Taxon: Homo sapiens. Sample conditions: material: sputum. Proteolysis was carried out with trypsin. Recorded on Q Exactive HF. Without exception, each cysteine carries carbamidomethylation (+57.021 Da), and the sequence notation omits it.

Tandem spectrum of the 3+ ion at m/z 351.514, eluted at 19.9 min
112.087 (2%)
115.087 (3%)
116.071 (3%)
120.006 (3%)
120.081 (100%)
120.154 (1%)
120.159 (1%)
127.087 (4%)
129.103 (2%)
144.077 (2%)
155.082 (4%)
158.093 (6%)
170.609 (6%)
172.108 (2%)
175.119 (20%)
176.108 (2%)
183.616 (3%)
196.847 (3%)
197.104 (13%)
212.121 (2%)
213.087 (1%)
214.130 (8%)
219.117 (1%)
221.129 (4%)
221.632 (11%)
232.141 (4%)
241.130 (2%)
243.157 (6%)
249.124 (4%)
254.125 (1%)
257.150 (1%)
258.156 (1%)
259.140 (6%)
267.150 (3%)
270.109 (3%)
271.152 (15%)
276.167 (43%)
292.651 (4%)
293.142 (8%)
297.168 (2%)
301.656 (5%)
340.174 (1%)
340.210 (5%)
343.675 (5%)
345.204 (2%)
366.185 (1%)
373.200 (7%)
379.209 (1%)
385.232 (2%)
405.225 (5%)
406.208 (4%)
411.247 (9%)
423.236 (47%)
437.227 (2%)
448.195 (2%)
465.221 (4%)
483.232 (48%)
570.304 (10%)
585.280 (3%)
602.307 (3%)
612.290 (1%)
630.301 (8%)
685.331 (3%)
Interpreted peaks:
120.081: Imm-F
483.232: b(5)
423.236: y(3)
276.167: y(2)
175.119: y(1)
271.152: b(3)
197.104: b(2)-NH3
570.304: y(4)
214.130: b(2)
630.301: b(6)
243.157: a(3)
259.140: y(2)-NH3
158.093: y(1)-NH3
405.225: y(3)-H2O
127.087: internal-GP-CO
465.221: b(5)-H2O
249.124: internal-FT
406.208: y(3)-NH3
155.082: internal-GP
221.129: internal-FT-CO
270.109: internal-GPD
685.331: y(5)
602.307: a(6)
112.087: Imm-R-NH3
212.121: y(3)^2
254.125: b(3)-NH3
258.156: y(2)-H2O
612.290: b(6)-H2O
213.087: internal-PD
Interpretation: GRGPDFFTR (secure)
Elemental formula: C47H69N15O13
Calculated mass: 1051.5199 Da
Explained intensity: 77%
Backbone bonds with an ion: 7 of 8
Observed mass: 1051.520 Da
Termini: one end was not made by the enzyme
Order taken from the database: G1-R2